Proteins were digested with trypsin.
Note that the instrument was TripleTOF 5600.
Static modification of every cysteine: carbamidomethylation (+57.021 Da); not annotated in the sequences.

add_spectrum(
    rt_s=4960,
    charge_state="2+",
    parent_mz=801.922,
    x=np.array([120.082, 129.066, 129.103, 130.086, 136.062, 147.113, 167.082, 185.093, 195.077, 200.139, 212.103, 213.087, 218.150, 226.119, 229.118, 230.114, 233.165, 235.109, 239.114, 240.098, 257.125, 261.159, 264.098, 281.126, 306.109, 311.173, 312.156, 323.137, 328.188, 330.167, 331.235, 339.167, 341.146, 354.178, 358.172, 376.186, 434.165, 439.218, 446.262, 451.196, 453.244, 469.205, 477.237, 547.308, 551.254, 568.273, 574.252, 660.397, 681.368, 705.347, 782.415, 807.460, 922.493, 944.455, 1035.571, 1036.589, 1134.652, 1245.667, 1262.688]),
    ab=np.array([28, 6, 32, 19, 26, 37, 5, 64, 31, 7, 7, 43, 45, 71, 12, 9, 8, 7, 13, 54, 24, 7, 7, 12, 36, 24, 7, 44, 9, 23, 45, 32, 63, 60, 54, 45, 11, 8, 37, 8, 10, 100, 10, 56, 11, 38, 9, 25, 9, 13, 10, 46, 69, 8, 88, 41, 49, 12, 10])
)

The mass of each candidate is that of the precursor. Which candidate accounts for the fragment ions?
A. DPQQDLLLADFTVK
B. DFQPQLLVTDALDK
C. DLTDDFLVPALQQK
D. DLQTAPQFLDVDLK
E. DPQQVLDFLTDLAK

Choice E, DPQQVLDFLTDLAK. The matched b and y ions number 6 for A, 2 for B, 3 for C, 2 for D and 16 for E.

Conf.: 99%
Fragment ions: 120.082 F immonium | 129.103 y1-H2O | 130.086 y1-NH3 | 147.113 y1 | 185.093 a2 | 195.077 b2-H2O | 200.139 y2-H2O | 213.087 b2 | 218.150 y2 | 226.119 internal-PQ | 229.118 internal-LD | 233.165 internal-FL-CO | 257.125 internal-QQ | 261.159 internal-FL | 312.156 internal-LTD-H2O | 323.137 b3-H2O | 328.188 internal-VLD | 330.167 internal-LTD | 331.235 y3 | 341.146 b3 | 354.178 internal-PQQ | 376.186 internal-LDF | 446.262 y4 | 451.196 b4-H2O | 453.244 internal-PQQV | 469.205 b4 | 477.237 internal-DFLT | 547.308 y5 | 551.254 b5-NH3 | 568.273 b5 | 660.397 y6 | 681.368 b6 | 807.460 y7 | 922.493 y8 | 1035.571 y9 | 1134.652 y10 | 1245.667 y11-NH3 | 1262.688 y11